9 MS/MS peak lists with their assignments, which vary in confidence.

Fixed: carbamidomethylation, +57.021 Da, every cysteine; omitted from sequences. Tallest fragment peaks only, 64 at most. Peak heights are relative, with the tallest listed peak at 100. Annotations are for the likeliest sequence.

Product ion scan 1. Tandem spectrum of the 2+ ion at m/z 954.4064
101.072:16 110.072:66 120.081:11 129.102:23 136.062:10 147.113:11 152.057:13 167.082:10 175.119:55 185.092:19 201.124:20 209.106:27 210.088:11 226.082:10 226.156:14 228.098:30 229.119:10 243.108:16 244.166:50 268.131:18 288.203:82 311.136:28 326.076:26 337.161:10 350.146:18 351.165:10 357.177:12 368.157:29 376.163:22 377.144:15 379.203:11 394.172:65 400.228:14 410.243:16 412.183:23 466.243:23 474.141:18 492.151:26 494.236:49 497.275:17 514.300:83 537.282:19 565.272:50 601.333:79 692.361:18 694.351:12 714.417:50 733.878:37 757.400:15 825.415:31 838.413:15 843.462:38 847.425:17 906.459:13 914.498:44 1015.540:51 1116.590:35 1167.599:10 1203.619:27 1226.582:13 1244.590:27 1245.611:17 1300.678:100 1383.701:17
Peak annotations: 175.119 is y1 +R, 288.203 is y2 +I, 514.300 is y4 +PE, 601.333 is y5 +S, 714.417 is y6 +L, 843.462 is y7 +E, 914.498 is y8 +A, 1015.540 is y9 +T, 1116.590 is y10 +T, 1203.619 is y11 +S, 1300.678 is y12 +P, 326.076 is b3 +S[+79.9663]GT, 497.275 is y4-NH3, 692.361 is y13-H3PO4^2+, 228.098 is b3-H3PO4, 167.082 is int. PS-H2O, 185.092 is int. PS, 201.124 is int. LS
Likeliest peptide: S[+79.9663]GTTT[+79.9663]PSTTAELSPEIR
ID confidence: low, 50%
Other contenders: SGT[+79.9663]TT[+79.9663]PSTTAELSPEIR - low, 40%; SGTT[+79.9663]T[+79.9663]PSTTAELSPEIR - very low, 10%
The fragments leave the site open.

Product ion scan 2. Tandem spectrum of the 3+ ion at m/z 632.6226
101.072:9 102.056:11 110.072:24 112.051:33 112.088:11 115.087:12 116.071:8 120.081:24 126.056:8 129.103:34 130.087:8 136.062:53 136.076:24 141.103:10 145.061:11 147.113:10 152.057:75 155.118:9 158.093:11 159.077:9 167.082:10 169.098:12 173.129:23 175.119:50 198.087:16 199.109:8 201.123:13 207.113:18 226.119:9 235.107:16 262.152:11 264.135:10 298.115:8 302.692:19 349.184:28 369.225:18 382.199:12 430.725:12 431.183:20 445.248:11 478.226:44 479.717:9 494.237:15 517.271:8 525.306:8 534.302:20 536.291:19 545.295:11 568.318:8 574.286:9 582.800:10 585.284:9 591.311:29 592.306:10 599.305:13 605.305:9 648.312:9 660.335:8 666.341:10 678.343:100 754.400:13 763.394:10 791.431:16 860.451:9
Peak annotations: 175.119 is y1 +R, 262.152 is y2 +S, 349.184 is y3 +S, 478.226 is y4 +E, 591.311 is y5 +I, 678.343 is y6 +S, 791.431 is y7 +I, 145.061 is b2 +GS, 158.093 is y1-NH3, 574.286 is y5-NH3, 660.335 is y6-H2O, 198.087 is b3-H2O, 102.056 is Imm-E, 112.088 is Imm-R-NH3, 592.306 is y5 iso1
Likeliest peptide: GSANVS[+79.9663]KTS[+79.9663]LISIESSR
ID confidence: low, 45%
Other contenders: GSANVSKT[+79.9663]S[+79.9663]LISIESSR - very low, 25%; GSANVS[+79.9663]KT[+79.9663]SLISIESSR - very low, 20%
The fragments leave the site open.

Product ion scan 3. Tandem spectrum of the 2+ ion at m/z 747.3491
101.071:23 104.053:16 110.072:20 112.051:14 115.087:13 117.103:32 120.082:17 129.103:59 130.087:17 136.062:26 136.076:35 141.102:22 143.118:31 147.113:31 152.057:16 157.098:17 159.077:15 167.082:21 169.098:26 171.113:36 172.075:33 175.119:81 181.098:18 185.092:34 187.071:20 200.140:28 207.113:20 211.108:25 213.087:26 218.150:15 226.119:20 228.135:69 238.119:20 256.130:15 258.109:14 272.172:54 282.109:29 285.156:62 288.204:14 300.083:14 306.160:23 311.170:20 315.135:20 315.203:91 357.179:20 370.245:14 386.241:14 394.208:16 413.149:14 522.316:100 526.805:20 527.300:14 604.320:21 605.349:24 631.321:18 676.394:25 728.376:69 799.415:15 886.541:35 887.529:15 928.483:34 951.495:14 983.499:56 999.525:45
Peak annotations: 175.119 is y1 +R, 288.204 is y2 +L, 522.316 is y4 +PH, 228.135 is b2 +VQ, 605.349 is y5-H3PO4, 676.394 is y6-H3PO4, 886.541 is y8-H3PO4, 211.108 is b2-NH3, 311.170 is b3-H3PO4, 200.140 is a2, 101.071 is Imm-Q, 110.072 is Imm-H
Likeliest peptide: VQT[+79.9663]TPLAT[+79.9663]PHLR
ID confidence: low, 60%
Other contenders: VQTT[+79.9663]PLAT[+79.9663]PHLR - very low, 35%
The fragments leave the site open.

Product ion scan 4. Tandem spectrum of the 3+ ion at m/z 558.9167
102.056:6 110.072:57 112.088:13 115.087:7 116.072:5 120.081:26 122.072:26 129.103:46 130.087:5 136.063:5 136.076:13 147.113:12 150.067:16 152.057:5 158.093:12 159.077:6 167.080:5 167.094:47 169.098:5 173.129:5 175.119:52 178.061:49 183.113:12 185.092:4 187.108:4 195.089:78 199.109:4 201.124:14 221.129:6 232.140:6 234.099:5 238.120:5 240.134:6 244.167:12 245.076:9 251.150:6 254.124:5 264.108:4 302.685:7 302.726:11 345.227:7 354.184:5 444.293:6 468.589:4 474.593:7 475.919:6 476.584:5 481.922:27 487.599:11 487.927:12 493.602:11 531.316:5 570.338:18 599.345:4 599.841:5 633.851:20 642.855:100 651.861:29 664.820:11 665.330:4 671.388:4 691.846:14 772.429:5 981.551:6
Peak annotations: 175.119 is y1 +R, 232.140 is y2 +G, 345.227 is y3 +L, 444.293 is y4 +V, 195.089 is b2 +GH, 158.093 is y1-NH3, 570.338 is y6-H3PO4, 671.388 is y7-H3PO4, 772.429 is y8-H3PO4, 691.846 is y13-H3PO4^2+, 264.108 is b3-H2O, 354.184 is b7-H3PO4^2+, 167.094 is a2, 254.124 is a3, 110.072 is Imm-H, 112.088 is Imm-R-NH3
Likeliest peptide: GHSS[+79.9663]RLSTTGS[+79.9663]VLGR
ID confidence: very low, 30%
Other contenders: GHS[+79.9663]SRLSTTGS[+79.9663]VLGR - very low, 20%; GHSSRLS[+79.9663]TTGS[+79.9663]VLGR - very low, 20%; GHSS[+79.9663]RLSTT[+79.9663]GSVLGR - very low, 5%
The fragments leave the site open.

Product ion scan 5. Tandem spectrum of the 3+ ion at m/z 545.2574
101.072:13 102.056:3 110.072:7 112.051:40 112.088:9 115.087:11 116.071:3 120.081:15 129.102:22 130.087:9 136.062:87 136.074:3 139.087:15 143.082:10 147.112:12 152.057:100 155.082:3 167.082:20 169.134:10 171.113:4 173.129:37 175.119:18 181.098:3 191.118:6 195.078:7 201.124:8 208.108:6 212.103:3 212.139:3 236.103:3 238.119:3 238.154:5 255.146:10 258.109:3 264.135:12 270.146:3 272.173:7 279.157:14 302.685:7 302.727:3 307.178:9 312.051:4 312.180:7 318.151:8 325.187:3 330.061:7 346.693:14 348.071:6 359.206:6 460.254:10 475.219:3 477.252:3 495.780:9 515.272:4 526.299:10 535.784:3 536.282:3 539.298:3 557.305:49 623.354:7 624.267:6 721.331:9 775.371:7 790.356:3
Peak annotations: -
Likeliest peptide: unassigned

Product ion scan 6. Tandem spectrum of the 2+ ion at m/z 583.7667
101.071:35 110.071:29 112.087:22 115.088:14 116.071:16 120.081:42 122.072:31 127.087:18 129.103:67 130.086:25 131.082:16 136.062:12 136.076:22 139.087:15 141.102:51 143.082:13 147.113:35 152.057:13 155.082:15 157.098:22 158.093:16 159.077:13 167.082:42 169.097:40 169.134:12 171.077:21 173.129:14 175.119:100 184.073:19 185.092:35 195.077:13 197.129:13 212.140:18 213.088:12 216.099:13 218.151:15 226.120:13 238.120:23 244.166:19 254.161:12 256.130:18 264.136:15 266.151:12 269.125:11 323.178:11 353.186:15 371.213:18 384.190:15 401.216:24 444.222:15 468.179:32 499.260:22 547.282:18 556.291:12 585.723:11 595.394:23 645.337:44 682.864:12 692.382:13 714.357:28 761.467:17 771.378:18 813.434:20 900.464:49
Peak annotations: 175.119 is y1 +R, 401.216 is y3 +PE, 645.337 is y5 +PF, 169.097 is b2 +AP, 256.130 is b3 +S, 158.093 is y1-NH3, 384.190 is y3-NH3, 714.357 is y6-H3PO4, 813.434 is y7-H3PO4, 900.464 is y8-H3PO4, 499.260 is y9-H3PO4^2+, 238.120 is b3-H2O, 141.102 is a2, 112.087 is Imm-R-NH3, 120.081 is Imm-F
Likeliest peptide: APSVS[+79.9663]PFPER
ID confidence: high, 99%
Modifications: phosphorylation on S5; Mass error: +1.7 ppm; Share of listed intensity explained: 36%; Residues the ladder does not order: A1-P2, V4-S5, P6-F7, P8-E9

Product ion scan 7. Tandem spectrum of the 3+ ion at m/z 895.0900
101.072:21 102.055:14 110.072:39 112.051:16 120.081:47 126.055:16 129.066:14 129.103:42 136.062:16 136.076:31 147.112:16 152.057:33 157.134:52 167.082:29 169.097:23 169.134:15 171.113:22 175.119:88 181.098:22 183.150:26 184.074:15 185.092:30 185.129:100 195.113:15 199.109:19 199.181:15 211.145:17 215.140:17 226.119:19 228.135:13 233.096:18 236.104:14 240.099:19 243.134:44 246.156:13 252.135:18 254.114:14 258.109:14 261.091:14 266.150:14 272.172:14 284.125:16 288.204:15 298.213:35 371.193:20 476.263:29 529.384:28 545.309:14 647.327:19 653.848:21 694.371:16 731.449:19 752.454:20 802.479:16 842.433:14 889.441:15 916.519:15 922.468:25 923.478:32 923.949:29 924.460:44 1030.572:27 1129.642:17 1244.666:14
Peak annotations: 175.119 is y1 +R, 529.384 is y4 +LIK, 731.449 is y6 +SD, 802.479 is y7 +A, 916.519 is y8 +N, 1030.572 is y9 +N, 1129.642 is y10 +V, 1244.666 is y11 +D, 889.441 is y16^2+, 185.129 is b2 +AL, 298.213 is b3 +L, 923.949 is y17-H3PO4^2+, 157.134 is a2, 371.193 is int. LEQ, 101.072 is Imm-Q, 102.055 is Imm-E, 136.076 is Imm-Y, 924.460 is y17-H3PO4^2+ iso1
Likeliest peptide: ALLEQPSS[+79.9663]PSYDADVNNASDLIKR
ID confidence: fairly high, 90%
Other contenders: ALLEQPS[+79.9663]SPSYDADVNNASDLIKR - very low, 5%
The fragments leave the site open.
Modifications: phosphorylation on S8; Mass error: -2.1 ppm; Share of listed intensity explained: 38%; Residues the ladder does not order: A1-L2, E4-S8, P9-A13, S19-D20, L21-K23

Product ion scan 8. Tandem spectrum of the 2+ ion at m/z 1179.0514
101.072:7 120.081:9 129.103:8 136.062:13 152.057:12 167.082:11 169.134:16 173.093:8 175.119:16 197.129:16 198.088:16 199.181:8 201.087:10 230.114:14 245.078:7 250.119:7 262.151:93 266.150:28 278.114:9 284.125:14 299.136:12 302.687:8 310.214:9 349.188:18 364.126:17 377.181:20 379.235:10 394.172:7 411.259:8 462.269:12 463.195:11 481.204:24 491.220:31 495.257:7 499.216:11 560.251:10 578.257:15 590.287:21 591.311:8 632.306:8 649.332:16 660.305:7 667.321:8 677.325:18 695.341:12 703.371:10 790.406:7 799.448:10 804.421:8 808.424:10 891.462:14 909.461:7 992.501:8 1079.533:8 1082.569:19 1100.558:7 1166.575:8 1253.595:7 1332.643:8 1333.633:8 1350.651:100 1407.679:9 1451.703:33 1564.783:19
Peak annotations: 175.119 is y1 +R, 262.151 is y2 +S, 377.181 is y3 +D, 491.220 is y4 +N, 590.287 is y5 +V, 703.371 is y6 +L, 804.421 is y7 +T, 891.462 is y8 +S, 992.501 is y9 +T, 1079.533 is y10 +S, 1166.575 is y11 +S, 1253.595 is y12 +S, 1350.651 is y13 +P, 1451.703 is y14 +T, 1564.783 is y15 +L, 201.087 is b2 +EA, 1332.643 is y13-H2O, 1333.633 is y13-NH3, 667.321 is y13-NH3^2+, 284.125 is b3-H2O, 499.216 is b5-H3PO4, 695.341 is b7-H3PO4, 808.424 is b8-H3PO4, 909.461 is b9-H3PO4, 173.093 is a2, 169.134 is int. PV-CO, 197.129 is int. PV, 230.114 is int. TQ, 310.214 is int. PVL, 364.126 is int. S[+79.9663]PV, 411.259 is int. PVLT, 101.072 is Imm-Q
Likeliest peptide: EATQS[+79.9663]PVLTPSSSTSTLVNDSR
ID confidence: fairly high, 90%
Other contenders: EAT[+79.9663]QSPVLTPSSSTSTLVNDSR - very low, 10%
The fragments leave the site open.
Modifications: phosphorylation on S5; Mass error: +3.7 ppm; Share of listed intensity explained: 61%; Residues the ladder does not order: E1-A2, T3-V7

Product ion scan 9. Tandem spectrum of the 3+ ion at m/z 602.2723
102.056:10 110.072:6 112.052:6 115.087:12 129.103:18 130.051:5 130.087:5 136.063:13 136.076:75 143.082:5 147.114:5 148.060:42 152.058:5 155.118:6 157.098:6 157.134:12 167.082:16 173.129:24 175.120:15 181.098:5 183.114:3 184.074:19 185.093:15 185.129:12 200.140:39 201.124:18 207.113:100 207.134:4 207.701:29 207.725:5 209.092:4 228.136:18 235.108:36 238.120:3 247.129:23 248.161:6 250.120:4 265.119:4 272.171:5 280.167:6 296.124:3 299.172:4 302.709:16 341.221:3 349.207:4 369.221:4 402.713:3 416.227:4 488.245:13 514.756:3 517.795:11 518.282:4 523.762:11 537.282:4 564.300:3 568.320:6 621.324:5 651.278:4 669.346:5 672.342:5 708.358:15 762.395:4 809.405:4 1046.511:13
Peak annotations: 147.114 is y1 +K, 248.161 is y2 +T, 349.207 is y3 +T, 564.300 is y5 +SQ, 621.324 is y6 +G, 708.358 is y7 +S, 809.405 is y8 +T, 235.108 is b2 +AY, 129.103 is y1-H2O, 130.087 is y1-NH3, 488.245 is y10-H3PO4^2+, 1046.511 is y11-H3PO4, 523.762 is y11-H3PO4^2+, 672.342 is y14-H3PO4^2+, 207.113 is a2, 369.221 is int. PSLA, 102.056 is Imm-E, 136.076 is Imm-Y
Likeliest peptide: AYEPSLAS[+79.9663]PTSGSQTTK
ID confidence: high, 98%
Modifications: phosphorylation on S8; Mass error: +1.3 ppm; Share of listed intensity explained: 42%; Residues the ladder does not order: A1-Y2, E3-P9, S13-Q14

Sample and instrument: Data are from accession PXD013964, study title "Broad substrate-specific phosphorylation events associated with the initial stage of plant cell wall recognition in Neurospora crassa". In terms of species, the sample is from Neurospora crassa. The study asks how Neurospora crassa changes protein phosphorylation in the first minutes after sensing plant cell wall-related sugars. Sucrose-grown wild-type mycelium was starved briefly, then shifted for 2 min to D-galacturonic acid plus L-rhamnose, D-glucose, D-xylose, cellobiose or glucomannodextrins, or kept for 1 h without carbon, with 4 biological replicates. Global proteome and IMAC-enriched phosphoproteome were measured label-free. The instrument was Q Exactive.